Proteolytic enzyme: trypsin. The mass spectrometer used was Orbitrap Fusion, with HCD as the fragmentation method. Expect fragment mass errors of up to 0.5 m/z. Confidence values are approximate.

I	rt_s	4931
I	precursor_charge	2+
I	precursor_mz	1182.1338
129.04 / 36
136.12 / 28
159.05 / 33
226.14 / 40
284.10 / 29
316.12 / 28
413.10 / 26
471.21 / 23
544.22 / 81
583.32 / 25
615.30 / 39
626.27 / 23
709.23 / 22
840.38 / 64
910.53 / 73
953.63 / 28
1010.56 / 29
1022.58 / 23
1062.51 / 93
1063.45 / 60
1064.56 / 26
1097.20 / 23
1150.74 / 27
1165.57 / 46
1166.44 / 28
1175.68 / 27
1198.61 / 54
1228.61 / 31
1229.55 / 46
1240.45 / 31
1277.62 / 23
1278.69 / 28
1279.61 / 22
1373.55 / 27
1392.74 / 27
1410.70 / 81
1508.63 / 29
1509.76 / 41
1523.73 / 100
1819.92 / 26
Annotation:
ion	m/z
b14	1523.73
b13	1410.70
y4	544.22
b17^2	910.53
y7	840.38
b11	1198.61
y10	1165.57
y5	615.30
immonium W	159.05
b9	1010.56
b12-NH3	1278.69
y8	953.63
y10 iso1	1166.44
b13-H2O	1392.74
b17	1819.92
b5	583.32
b12-H2O	1277.62
b12-NH3 iso1	1279.61
First choice: AELLRQVAESTPDIPKAPWEI, 90%
Elemental formula: C107H171N27O33; Calculated monoisotopic mass: 2362.2533 Da; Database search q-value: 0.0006; Order taken from the database: A1-R5, Q6-E9, S10-T11, P12-D13, P15-K16, P18-I21